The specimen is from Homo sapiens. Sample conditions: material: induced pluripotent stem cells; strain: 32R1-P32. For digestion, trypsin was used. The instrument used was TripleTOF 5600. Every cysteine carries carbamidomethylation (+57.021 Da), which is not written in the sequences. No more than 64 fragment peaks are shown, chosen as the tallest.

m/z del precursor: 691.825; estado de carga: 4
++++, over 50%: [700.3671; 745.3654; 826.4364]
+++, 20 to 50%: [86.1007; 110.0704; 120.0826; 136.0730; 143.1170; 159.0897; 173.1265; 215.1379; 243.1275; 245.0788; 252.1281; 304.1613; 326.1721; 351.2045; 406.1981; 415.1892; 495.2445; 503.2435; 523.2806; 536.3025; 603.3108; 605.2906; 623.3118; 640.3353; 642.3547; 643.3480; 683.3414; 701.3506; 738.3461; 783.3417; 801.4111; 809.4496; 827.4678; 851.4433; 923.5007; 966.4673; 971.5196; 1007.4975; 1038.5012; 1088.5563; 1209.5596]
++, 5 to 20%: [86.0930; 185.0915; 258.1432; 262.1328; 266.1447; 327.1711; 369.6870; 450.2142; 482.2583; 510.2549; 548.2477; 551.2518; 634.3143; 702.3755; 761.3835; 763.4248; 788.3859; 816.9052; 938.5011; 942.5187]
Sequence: RSHELDIDENPASDFDDSGSLLGFK
Estimated confidence: very likely, 90%
Mods: none
Elemental formula: C118H178N32O45
Matched intensity: 19%
Bonds covered: 8 of 24
Protein: Trimethylguanosine synthase (TGS1, Q96RS0)
Protein positions: 426-450
Protein's organism: Homo sapiens
Residues the ladder does not order: R1-D6, P11-F15, D17-L22, G23-K25
Peak identities:
H immonium 110.0704
F immonium 120.0826
y3 351.2045
b6++ 369.6870
b9++ 548.2477
b10++ 605.2906
b6 738.3461
b7 851.4433
y9 923.5007
b8 966.4673
y10 1038.5012
b10 1209.5596